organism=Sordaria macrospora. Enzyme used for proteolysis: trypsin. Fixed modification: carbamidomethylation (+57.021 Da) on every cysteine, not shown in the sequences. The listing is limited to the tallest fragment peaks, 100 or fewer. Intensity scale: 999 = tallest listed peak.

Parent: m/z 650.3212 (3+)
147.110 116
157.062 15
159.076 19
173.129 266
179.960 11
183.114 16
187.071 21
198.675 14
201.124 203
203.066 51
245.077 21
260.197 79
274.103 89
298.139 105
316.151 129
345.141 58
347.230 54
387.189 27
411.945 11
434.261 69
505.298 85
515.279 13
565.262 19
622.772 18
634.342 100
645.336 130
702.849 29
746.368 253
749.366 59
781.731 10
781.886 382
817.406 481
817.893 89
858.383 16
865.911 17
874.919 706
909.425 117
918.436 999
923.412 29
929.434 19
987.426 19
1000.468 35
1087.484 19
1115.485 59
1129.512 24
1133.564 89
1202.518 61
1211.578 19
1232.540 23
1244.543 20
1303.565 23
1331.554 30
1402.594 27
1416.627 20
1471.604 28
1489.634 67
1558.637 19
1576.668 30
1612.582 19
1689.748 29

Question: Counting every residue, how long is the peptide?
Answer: Residue count: 19.

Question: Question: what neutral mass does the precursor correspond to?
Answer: 1947.942 Da, found by subtracting 1.00728 from the m/z and multiplying the difference by 3.

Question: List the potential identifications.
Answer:
- ISDAASDRPSTVN(deam)EASSIK (confidence 0.99)

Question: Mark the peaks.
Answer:
147.11 y1
159.08 internal-AS
173.13 a2
183.11 b2-H2O
187.07 internal-DA
201.12 b2
203.07 internal-SD
245.08 internal-N(deam)E
260.20 y2
274.10 internal-SDA
298.14 b3-H2O
316.15 b3
345.14 internal-SDAA
347.23 y3
387.19 b4
434.26 y4
505.30 y5
634.34 y6
645.34 y12(2+)
702.85 y13(2+)
746.37 y14(2+)
749.37 y7
781.89 y15(2+)
817.41 y16(2+)
865.91 y17-H2O(2+)
874.92 y17(2+)
909.43 y18-H2O(2+)
918.44 y18(2+)
1000.47 b10
1133.56 y11
1689.75 b17

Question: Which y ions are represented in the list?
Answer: y1, y2, y3, y4, y5, y6, y7, y11, y12, y13, y14, y15, y16, y17 and y18.

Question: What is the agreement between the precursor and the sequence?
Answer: The theoretical m/z is 650.3201, which gives an error of +1.7 ppm.